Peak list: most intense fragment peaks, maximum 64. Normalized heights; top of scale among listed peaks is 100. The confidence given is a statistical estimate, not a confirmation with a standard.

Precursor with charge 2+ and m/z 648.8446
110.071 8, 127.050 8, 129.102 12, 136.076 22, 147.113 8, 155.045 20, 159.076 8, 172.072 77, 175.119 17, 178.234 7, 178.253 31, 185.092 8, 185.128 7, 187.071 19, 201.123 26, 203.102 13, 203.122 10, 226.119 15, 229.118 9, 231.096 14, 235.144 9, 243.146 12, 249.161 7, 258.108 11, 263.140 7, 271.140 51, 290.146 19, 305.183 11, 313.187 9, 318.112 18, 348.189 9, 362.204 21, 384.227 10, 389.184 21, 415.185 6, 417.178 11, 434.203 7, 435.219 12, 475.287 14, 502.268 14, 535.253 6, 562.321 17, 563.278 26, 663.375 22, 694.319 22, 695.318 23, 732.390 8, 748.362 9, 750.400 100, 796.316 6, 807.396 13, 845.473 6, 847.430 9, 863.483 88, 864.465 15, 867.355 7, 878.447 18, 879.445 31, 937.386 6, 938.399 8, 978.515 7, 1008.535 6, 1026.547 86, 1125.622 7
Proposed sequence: GNVYLSTSLGGTK, 99%
Modified residues: none; Precursor error: +1.9 ppm; Cleavages seen: 9 of 12; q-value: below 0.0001; Measured neutral mass: 1295.675 Da; Order not fixed by the main ion series: G1-N2, S6-T7, G11-T12
Peak annotations: y1-18 (129.10), Y immonium (136.08), y1 (147.11), b2-17 (155.05), int. GT (159.08), b2 (172.07), int. LS (201.12), int. VY-28 (235.14), a3 (243.15), int. VY (263.14), b3 (271.14), y3 (305.18), y4 (362.20), b4-17 (417.18), b4 (434.20), y5 (475.29), y6 (562.32), y8-18 (732.39), y8 (750.40), y9-18 (845.47), y9 (863.48), y10-18 (1008.54), y10 (1026.55), y11 (1125.62)
Likely also present: GEMVAIMGASGSGK [z=2] - b2 (187.07), b3 (318.11), y4 (348.19), y5 (435.22), y7 (563.28), y8 (694.32)

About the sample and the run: The sample is from Moorella thermoacetica ATCC 39073. Recorded for this sample: strain: ATCC 39073. The proteins had been digested by trypsin. Mass spectrometer Orbitrap Fusion Lumos, fragmentation HCD.